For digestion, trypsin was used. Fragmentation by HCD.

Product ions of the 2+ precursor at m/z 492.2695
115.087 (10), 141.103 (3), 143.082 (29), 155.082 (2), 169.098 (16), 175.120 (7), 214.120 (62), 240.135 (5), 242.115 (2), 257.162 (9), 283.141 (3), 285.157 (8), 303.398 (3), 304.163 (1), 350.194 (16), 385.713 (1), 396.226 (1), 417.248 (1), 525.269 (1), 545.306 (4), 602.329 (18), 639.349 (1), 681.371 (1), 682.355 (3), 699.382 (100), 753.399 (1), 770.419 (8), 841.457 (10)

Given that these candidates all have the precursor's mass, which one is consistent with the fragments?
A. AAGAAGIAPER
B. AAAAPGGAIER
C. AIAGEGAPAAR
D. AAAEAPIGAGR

Option B, AAAAPGGAIER. The b and y ion matches total 4 for A, 13 for B, 1 for C and 6 for D.

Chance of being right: 99%
Fragment matches:
y7	699.382
b3	214.120
b2	143.082
y6	602.329
y7 2+	350.194
AP internal	169.098
a2	115.087
y9	841.457
a4	257.162
y8	770.419
b4	285.157
y1	175.120
AAP internal	240.135
y5	545.306
APGG internal	283.141
y7-NH3	682.355
AP-CO internal	141.103
PG internal	155.082
PGGAI internal	396.226
y7-H2O	681.371
PGGAIE internal	525.269
y3	417.248
y8-NH3	753.399
y8 2+	385.713
y2	304.163